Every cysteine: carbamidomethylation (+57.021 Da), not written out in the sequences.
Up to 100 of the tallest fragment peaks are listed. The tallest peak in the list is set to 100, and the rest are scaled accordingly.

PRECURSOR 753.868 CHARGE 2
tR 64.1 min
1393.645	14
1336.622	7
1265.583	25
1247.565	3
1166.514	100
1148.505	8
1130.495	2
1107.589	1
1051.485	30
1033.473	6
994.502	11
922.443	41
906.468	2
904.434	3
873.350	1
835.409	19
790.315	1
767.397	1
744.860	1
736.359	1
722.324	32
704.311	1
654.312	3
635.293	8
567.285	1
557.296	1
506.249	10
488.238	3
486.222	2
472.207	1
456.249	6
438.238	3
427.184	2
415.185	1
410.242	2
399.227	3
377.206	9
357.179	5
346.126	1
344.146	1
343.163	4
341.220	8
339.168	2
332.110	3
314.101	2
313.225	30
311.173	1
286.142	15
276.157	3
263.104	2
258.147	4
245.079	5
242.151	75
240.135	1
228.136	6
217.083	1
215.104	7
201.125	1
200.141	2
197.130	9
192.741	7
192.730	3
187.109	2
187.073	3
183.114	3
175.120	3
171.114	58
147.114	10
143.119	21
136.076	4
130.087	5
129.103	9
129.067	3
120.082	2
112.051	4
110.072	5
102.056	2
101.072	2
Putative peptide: LGAVDESLSEETQ[Deamidated]K (very strong)
Share of listed intensity explained: 88%
Peak annotations: 101.072: internal GA-CO | 102.056: imm(E) | 129.067: internal GA | 129.103: y1-H2O | 130.087: y1-NH3 | 143.119: a2 | 147.114: y1 | 171.114: b2 | 183.114: internal SL-H2O | 187.109: internal VD-CO | 201.125: internal SL | 215.104: internal VD | 217.083: internal ES | 228.136: internal GAV | 242.151: b3 | 245.079: internal DE | 258.147: y2-H2O | 276.157: y2 | 286.142: internal AVD | 313.225: a4 | 314.101: internal DES-H2O | 332.110: internal DES | 341.220: b4 | 343.163: internal GAVD | 344.146: internal VDE | 346.126: internal SEE | 377.206: y3 | 415.185: internal AVDE | 438.238: b5-H2O | 456.249: b5 | 488.238: y4-H2O | 506.249: y4 | 567.285: b6-H2O | 635.293: y5 | 654.312: b7-H2O | 704.311: y6-H2O | 722.324: y6 | 744.860: parent-H2O²⁺ | 767.397: b8-H2O | 835.409: y7 | 904.434: y8-H2O | 922.443: y8 | 1033.473: y9-H2O | 1051.485: y9 | 1148.505: y10-H2O | 1166.514: y10 | 1247.565: y11-H2O | 1265.583: y11 | 1336.622: y12 | 1393.645: y13

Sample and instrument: Sampled organism(s): Homo sapiens. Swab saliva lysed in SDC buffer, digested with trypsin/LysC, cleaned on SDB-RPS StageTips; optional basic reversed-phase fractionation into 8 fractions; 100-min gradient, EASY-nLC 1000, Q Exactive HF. The sample: material: saliva; clinical group: healthy; fraction: 6. The protease used was trypsin. MS/MS fragmentation: HCD.